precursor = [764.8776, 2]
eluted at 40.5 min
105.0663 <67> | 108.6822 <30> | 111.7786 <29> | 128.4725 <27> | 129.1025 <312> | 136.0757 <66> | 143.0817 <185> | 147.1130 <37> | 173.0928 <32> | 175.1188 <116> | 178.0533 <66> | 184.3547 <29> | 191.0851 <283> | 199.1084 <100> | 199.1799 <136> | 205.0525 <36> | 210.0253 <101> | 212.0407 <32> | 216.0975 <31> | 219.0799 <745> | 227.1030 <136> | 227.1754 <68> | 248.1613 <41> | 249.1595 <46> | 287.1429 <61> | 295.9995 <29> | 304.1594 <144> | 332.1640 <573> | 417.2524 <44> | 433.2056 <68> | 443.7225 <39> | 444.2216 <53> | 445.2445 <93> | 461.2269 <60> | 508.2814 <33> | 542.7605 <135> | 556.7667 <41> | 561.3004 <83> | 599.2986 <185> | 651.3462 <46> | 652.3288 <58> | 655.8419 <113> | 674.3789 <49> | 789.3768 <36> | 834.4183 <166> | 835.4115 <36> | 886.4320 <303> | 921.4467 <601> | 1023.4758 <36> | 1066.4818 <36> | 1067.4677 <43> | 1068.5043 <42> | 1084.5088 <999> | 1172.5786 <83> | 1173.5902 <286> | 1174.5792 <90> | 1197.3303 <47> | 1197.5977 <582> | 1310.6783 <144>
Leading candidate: SMIIYSC(+57.02)LKEER [99%]
PTMs: carbamidomethylation on C7
Formula: C65H109N17O21S2
Explained intensity: 67%
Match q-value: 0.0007
Peak assignments: {"136.0757": "imm. Y", "175.1188": "y1", "191.0851": "a2", "199.1799": "II-CO internal", "219.0799": "b2", "227.1754": "II internal", "304.1594": "y2", "332.1640": "b3", "417.2524": "a4", "433.2056": "y3", "445.2445": "b4", "461.2269": "y7++", "542.7605": "y8++", "561.3004": "y4", "599.2986": "y9++", "655.8419": "y10++", "674.3789": "y5", "834.4183": "y6", "921.4467": "y7", "1084.5088": "y8", "1197.5977": "y9", "1310.6783": "y10"}

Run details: For digestion, trypsin was used. The measurements used Q Exactive as the mass spectrometer and HCD for fragmentation.